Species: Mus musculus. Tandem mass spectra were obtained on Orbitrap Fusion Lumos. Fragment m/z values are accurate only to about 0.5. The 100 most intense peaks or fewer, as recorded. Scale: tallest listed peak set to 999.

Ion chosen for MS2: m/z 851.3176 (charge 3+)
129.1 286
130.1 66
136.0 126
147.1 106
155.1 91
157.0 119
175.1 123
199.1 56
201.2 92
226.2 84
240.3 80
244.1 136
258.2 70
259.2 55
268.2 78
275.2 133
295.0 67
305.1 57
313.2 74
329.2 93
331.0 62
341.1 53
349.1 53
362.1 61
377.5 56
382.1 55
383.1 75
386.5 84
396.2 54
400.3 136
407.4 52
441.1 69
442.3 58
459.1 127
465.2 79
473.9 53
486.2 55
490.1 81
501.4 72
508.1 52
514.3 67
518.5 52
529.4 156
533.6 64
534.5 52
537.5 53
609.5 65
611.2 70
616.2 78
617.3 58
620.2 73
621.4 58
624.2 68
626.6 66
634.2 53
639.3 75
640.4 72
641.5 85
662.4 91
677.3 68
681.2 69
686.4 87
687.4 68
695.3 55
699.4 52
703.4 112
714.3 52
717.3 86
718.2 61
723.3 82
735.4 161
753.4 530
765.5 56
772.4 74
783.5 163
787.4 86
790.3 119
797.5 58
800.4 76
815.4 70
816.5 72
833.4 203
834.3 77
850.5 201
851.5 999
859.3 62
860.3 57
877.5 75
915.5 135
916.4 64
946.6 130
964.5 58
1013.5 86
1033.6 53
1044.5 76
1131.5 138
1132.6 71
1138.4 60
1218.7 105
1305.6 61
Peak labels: [(147.1, "y1 +K"), (275.2, "y2 +K"), (662.4, "y5 +EEE"), (529.4, "b5"), (703.4, "b7 +SS"), (790.3, "b8 +S"), (964.5, "b10 +SS"), (129.1, "y1-H2O"), (258.2, "y2-NH3"), (1013.5, "y8-H3PO4"), (686.4, "b7-NH3"), (772.4, "b8-H2O")]
Proposed peptides: {"[+42.0106]-AEAKSSSSSSSSSSEDS[+79.9663]S[+79.9663]EEEKK": 0.20, "[+42.0106]-AEAKSSSSSSSSS[+79.9663]SEDSS[+79.9663]EEEKK": 0.15, "[+42.0106]-AEAKSSSSSSSSS[+79.9663]SEDS[+79.9663]SEEEKK": 0.10, "[+42.0106]-AEAKSSSSSSSSSS[+79.9663]EDSS[+79.9663]EEEKK": 0.10, "none of these": 0.45}
These differ only in where the modification sits.